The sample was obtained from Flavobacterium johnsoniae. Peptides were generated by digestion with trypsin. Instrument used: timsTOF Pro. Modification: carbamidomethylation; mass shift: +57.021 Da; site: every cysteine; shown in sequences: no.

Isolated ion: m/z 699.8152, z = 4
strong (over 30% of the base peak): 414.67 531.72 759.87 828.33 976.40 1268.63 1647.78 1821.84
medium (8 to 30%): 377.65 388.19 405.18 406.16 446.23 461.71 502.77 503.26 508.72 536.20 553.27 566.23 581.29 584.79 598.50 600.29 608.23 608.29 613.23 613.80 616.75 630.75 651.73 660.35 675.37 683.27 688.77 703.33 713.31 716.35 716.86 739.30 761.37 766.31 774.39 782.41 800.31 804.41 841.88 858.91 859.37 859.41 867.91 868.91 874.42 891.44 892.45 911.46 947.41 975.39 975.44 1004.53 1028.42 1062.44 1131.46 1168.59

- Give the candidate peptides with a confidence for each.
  {"TNIHSCDFSSESYTYISEGDKDLK": "99%"}

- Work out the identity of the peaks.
  - b7-NH3++, 406.16
- b7++, 414.67
- y8++, 446.23
- y9++, 502.77
- b9++, 531.72
- b5, 553.27
- b10-H2O++, 566.23
- b11-H2O++, 630.75
- y6, 675.37
- b12++, 683.27
- b6, 713.31
- y12++, 716.35
- y13++, 759.87
- y7, 804.41
- b7, 828.33
- y15-H2O++, 858.91
- y15-NH3++, 859.41
- y15++, 867.91
- y8-NH3, 874.42
- y8, 891.44
- b8, 975.39
- y9, 1004.53
- b9, 1062.44
- b10-H2O, 1131.46
- y11, 1268.63
- y14, 1647.78
- y16, 1821.84